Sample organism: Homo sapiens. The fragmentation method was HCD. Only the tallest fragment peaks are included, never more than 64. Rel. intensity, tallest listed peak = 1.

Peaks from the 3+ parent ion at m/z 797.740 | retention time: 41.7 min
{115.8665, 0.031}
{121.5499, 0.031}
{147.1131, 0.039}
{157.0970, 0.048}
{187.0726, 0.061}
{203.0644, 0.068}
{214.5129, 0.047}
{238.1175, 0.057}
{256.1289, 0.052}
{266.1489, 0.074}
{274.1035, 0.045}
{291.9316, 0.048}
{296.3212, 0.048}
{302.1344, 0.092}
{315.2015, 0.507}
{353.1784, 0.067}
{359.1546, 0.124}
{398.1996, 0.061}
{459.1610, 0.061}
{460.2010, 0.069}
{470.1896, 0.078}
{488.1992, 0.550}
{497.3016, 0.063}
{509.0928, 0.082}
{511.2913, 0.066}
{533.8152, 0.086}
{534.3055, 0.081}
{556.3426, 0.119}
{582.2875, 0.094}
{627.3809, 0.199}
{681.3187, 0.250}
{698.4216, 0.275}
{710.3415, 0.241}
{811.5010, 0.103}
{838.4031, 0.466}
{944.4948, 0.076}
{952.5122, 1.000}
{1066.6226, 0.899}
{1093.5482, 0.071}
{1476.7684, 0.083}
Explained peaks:
147.1131,y1
315.2015,y3
556.3426,y5
627.3809,y6
698.4216,y7
811.5010,y8
1066.6226,y11
533.8152,y11^2
952.5122,y20^2
203.0644,b2
302.1344,b3
359.1546,b4
488.1992,b5
470.1896,b5-18
460.2010,a5
157.0970,internal VG
187.0726,internal GE
238.1175,internal PAS-18
256.1289,internal PAS
266.1489,internal PPA
353.1784,internal PPAS
Hits:
  SDVGEPPASTGAQQPSALAALQPAK	0.90
Calculated mass: 2390.2078 Da
Intensity explained: 70%
Cleavages seen: 11 of 24
Protein: Serine/arginine repetitive matrix protein 2 (SRRM2, Q9UQ35)
Taxon: Homo sapiens
Observed mass: 2390.198 Da